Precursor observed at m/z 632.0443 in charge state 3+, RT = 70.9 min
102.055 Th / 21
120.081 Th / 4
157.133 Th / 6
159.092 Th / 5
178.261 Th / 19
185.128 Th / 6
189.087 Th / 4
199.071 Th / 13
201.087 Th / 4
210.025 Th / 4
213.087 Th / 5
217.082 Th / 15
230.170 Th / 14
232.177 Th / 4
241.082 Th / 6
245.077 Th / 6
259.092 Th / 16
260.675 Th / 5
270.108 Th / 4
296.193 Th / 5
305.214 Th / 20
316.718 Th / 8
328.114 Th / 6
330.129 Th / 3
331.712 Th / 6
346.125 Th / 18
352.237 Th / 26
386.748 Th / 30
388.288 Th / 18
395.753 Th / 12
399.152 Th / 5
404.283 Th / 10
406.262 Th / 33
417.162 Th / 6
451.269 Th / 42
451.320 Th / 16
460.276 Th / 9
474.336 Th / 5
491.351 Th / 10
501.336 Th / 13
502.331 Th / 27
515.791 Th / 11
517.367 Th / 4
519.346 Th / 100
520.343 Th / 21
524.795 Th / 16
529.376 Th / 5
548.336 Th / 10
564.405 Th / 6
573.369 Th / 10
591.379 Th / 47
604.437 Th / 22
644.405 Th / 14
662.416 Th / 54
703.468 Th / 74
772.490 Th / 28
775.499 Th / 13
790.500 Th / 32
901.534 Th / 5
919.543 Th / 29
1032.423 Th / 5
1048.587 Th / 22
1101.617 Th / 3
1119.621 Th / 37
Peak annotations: 451.320 [y1]; 520.343 [y2]; 260.675 [y2^2]; 591.379 [y3]; 296.193 [y3^2]; 662.416 [y4]; 331.712 [y4^2]; 775.499 [y5]; 406.262 [b1]; 519.346 [b2]; 703.468 [b4]; 790.500 [b5]; 919.543 [b6]; 1048.587 [b7]; 1119.621 [b8]; 502.331 [y2-H2O]; 573.369 [y3-H2O]; 644.405 [y4-H2O]; 501.336 [b2-H2O]; 772.490 [b5-H2O]; 901.534 [b6-H2O]; 1101.617 [b8-H2O]; 491.351 [a2]; 604.437 [a3]; 157.133 [internal LA-CO]; 185.128 [internal LA]; 189.087 [internal SE-CO]; 199.071 [internal SE-H2O]; 201.087 [internal EA]; 217.082 [internal SE]; 241.082 [internal EE-H2O]; 259.092 [internal EE]; 328.114 [internal SEE-H2O]; 330.129 [internal EEA]; 346.125 [internal SEE]; 417.162 [internal ASEE]; 102.055 [immonium E]; 305.214 [whole tag]
Assignment: [+304.2071]-TLLASEEAIAAS[-18.0106]K[+304.2071] (0.90)
Mods: a TMTpro tag on the N-terminus, dehydration on S12 and a TMTpro tag on K13
Error: +2.2 ppm
Intensity explained: 73%
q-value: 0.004
Source protein: Myomesin-1 (Myom1, Q62234)
Location: 181-193
Taxon: Mus musculus
Observed mass: 1893.111 Da

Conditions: The sample originates from Mus musculus. Recorded for this sample: material: heart. Enzymatic digestion was performed using trypsin. Acquisition details: instrument Orbitrap Fusion Lumos, fragmentation HCD.